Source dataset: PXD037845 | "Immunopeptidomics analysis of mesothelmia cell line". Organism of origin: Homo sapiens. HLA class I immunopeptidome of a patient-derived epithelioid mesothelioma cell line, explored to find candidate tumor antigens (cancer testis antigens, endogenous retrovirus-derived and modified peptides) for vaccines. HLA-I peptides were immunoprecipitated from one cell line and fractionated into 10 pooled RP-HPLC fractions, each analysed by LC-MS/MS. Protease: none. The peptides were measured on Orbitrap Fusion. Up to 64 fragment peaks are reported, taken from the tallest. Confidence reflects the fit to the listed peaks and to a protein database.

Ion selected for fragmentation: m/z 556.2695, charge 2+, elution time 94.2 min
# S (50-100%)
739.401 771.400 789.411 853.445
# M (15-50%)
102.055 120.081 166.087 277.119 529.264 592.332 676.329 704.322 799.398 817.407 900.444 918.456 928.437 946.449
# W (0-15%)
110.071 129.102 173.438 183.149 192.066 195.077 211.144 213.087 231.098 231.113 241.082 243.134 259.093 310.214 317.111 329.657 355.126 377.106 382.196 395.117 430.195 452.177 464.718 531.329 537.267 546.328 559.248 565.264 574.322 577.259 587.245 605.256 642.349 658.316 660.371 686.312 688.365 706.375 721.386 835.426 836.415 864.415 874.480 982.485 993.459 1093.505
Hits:
* EEQAFLVEF	70%
* EEQAFVLEF	30%
Observed mass: 1110.524 Da
Explained peaks (first sequence): 853.445 = y7; 789.411 = a7; 120.081 = F immonium; 946.449 = b8; 166.087 = y1; 918.456 = a8; 928.437 = b8-H2O; 817.407 = b7; 799.398 = b7-H2O; 102.055 = a1; 277.119 = y2-H2O; 231.098 = a2; 241.082 = b2-H2O; 982.485 = y8; 836.415 = y7-NH3; 835.426 = y7-H2O; 259.093 = b2; 587.245 = b5-H2O; 577.259 = a5; 605.256 = b5